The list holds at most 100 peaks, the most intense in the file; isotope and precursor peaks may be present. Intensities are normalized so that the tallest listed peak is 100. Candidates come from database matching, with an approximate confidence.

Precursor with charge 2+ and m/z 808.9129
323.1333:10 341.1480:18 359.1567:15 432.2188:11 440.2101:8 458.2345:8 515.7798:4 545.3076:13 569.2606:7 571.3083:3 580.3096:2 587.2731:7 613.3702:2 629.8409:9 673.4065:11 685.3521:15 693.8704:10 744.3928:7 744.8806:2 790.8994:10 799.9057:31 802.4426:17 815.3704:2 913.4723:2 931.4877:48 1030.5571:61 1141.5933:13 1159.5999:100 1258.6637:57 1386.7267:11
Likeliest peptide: ETQVEVEEKLAEGR
Certainty: very high
Mods: none | Molecular formula: C67H113N19O27 | Precursor mass error: +3.7 ppm | Bond coverage: 10 of 13 | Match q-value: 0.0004 | Observed mass: 1615.811 Da
Ion assignments: b(3)-H2O (341.1480), b(3) (359.1567), y(4) (432.2188), b(4)-H2O (440.2101), b(4) (458.2345), y(9)(2+) (515.7798), y(5) (545.3076), b(5)-H2O (569.2606), y(10)-H2O(2+) (571.3083), y(10)(2+) (580.3096), b(5) (587.2731), y(11)(2+) (629.8409), y(6) (673.4065), y(12)-NH3(2+) (685.3521), y(12)(2+) (693.8704), y(13)(2+) (744.3928), precursor-H2O(2+) (799.9057), y(7) (802.4426), b(7) (815.3704), y(8)-H2O (913.4723), y(8) (931.4877), y(9) (1030.5571), y(10)-H2O (1141.5933), y(10) (1159.5999), y(11) (1258.6637), y(12) (1386.7267)

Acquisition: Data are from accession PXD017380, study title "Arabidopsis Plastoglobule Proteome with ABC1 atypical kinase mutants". Biological source: Arabidopsis thaliana. Conditions of this sample: strain: Col-0; time: 2.5 weeks growth; medium: soil, 16 hour photoperiod. The digestion used trypsin. Measurements were performed with Q Exactive as the instrument.